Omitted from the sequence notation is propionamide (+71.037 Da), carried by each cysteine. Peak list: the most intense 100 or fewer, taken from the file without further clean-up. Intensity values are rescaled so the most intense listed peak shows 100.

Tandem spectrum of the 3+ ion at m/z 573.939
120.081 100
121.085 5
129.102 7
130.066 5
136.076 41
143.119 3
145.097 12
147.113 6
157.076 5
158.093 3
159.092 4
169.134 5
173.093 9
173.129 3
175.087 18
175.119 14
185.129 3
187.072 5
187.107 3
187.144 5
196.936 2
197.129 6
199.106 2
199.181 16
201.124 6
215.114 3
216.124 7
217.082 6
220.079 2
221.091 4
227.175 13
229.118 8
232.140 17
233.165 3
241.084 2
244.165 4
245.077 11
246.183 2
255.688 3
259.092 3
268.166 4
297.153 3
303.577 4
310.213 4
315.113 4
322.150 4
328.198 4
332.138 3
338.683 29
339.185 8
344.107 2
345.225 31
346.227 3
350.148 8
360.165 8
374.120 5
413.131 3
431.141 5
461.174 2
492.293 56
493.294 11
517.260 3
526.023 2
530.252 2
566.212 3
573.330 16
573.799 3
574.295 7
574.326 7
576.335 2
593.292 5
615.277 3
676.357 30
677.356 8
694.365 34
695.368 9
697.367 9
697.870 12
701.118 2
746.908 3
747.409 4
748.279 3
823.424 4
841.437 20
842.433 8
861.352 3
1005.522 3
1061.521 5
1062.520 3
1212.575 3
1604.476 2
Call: ATIDEEGYFW[Oxidation]FLGR
Probability: 0.90
Other contenders: none
Share of listed intensity explained: 58% | Bond coverage: 9 of 13 | Taxon: Bos taurus | Neutral mass: 1718.795 Da
Fragment annotation: 120.081: imm F, 121.085: imm F 13C, 136.076: imm Y, 145.097: a2, 158.093: y1-NH3, 159.092: imm W, 173.093: b2, 175.119: y1, 187.072: internal EG, 201.124: internal ID-CO, 215.114: y2-NH3, 217.082: internal DE-CO, 221.091: internal GY, 229.118: internal ID, 232.140: y2, 241.084: internal EE-H2O, 245.077: internal DE, 259.092: internal EE, 268.166: b3-H2O, 328.198: y3-NH3, 345.225: y3, 346.227: y3 13C, 350.148: internal FW[Oxidation], 374.120: internal DEE, 431.141: internal DEEG, 492.293: y4, 493.294: y4 13C, 530.252: b5, 694.365: y5, 695.368: y5 13C, 841.437: y6, 842.433: y6 13C, 861.352: b8-H2O, 1061.521: y8, 1062.520: y8 13C

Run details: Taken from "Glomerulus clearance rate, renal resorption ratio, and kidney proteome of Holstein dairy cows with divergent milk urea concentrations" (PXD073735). The sample material stems from Bos taurus. The digesting enzyme was trypsin. Mass spectrometer used: Q Exactive HF.